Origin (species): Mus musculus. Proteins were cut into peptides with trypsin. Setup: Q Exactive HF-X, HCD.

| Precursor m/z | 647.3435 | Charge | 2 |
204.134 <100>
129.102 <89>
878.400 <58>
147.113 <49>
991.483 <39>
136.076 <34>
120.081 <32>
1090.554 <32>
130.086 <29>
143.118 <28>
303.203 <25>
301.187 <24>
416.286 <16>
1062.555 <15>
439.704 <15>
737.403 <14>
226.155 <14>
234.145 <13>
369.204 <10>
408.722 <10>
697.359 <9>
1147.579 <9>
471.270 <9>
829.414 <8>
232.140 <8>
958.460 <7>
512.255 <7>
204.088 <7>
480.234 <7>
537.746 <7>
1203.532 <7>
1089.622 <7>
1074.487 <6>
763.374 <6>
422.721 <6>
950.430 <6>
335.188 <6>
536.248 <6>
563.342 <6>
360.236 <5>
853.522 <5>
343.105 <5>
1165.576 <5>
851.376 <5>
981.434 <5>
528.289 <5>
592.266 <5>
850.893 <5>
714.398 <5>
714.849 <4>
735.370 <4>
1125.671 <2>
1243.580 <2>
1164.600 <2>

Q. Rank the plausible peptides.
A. SRYEQVDLVGK [near certain, 99%]

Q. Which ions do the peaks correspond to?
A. y1 = 147.11, y2 = 204.13, y3 = 303.20, y4 = 416.29, b4 = 536.25, b6 = 763.37, b7 = 878.40, b7(2+) = 439.70, b8 = 991.48, b9 = 1090.55, b10 = 1147.58, y1-18 = 129.10, y1-17 = 130.09, a9 = 1062.56, Imm-Y = 136.08

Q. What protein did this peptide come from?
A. ATP-dependent RNA helicase DDX50 (Ddx50, Q99MJ9), residues 340 to 350.

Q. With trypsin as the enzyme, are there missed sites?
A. missed=1; after R2.